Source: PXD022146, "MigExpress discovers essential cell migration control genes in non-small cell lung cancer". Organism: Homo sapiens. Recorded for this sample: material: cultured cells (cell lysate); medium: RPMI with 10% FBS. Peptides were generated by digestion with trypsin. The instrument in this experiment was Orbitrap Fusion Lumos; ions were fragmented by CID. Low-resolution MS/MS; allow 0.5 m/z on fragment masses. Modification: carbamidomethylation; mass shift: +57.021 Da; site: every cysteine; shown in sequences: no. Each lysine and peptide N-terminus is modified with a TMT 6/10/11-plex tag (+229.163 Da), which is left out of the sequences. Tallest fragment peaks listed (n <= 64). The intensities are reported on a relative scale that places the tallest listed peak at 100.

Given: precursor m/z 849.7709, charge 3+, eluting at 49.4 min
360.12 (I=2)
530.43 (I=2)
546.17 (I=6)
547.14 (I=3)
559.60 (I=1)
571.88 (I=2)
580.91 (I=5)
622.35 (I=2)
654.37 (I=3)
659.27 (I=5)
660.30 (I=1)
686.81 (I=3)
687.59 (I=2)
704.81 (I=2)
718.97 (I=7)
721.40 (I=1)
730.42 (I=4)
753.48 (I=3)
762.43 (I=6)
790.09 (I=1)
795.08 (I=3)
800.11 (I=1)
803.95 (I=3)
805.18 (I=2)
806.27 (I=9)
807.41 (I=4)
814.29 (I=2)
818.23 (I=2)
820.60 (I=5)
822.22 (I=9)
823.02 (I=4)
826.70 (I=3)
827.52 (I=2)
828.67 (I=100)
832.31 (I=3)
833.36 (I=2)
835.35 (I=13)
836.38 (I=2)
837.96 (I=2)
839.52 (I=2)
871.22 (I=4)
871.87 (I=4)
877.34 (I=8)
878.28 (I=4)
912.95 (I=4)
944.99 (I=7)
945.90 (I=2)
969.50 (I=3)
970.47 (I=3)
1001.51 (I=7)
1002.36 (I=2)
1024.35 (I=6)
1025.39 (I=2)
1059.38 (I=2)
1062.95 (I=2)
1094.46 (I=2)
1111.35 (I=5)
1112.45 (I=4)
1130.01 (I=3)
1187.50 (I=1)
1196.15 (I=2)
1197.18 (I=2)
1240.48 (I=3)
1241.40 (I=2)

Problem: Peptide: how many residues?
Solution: Its length is 21 residues.

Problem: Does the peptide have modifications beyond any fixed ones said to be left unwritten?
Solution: Yes. Modification entry: oxidation on M10.

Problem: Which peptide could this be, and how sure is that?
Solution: DRLSASSLTM[Oxidation]ESFAFLWAGGR
Confidence: confident, 99%
Close rivals: none found

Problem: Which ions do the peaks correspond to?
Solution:
546.17	y5
659.27	y6
806.27	y7
877.34	y8
1111.35	y10
1240.48	y11
654.37	b10 2+
718.97	b11 2+
762.43	b12 2+
871.22	b14 2+
944.99	b15 2+
1001.51	b16 2+
1130.01	b18 2+
660.30	y6 isotope
807.41	y7 isotope
878.28	y8 isotope
1112.45	y10 isotope
1241.40	y11 isotope

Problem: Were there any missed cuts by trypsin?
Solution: 1: after R2.

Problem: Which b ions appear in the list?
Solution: b10, b11, b12, b14, b15, b16 and b18.

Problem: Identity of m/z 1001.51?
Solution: The peak at m/z 1001.51 is b16 2+: the first 16 residues (DRLSASSLTMESFAFL), charge 2+.